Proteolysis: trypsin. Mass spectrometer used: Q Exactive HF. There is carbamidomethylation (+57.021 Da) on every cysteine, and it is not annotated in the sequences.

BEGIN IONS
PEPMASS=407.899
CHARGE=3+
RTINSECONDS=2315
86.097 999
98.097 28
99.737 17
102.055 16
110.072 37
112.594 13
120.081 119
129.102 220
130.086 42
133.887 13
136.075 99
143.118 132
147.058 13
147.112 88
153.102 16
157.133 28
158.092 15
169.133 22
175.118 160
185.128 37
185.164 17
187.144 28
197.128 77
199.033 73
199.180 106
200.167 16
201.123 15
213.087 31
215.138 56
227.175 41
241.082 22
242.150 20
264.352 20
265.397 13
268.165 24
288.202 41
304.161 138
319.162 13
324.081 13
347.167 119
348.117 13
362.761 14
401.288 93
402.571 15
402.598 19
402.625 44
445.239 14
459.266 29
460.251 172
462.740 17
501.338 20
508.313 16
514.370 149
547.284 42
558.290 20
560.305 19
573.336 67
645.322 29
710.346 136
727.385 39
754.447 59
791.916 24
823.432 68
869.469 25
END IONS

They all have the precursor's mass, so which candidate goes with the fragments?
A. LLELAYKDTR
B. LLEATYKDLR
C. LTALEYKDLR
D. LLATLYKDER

D, sequence LLATLYKDER.

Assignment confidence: 0.99
Peak labels: y1 at 175.118, y2 at 304.161, y4 at 547.284, y5 at 710.346, y6 at 823.432, y7^2 at 462.740, b2 at 227.175, y1-NH3 at 158.092, y5-NH3^2 at 347.167, a2 at 199.180, int LA-CO at 157.133, int LA at 185.128, int TL-CO at 187.144, int TL-H2O at 197.128, int TL at 215.138, L/I immonium at 86.097, E immonium at 102.055, Y immonium at 136.075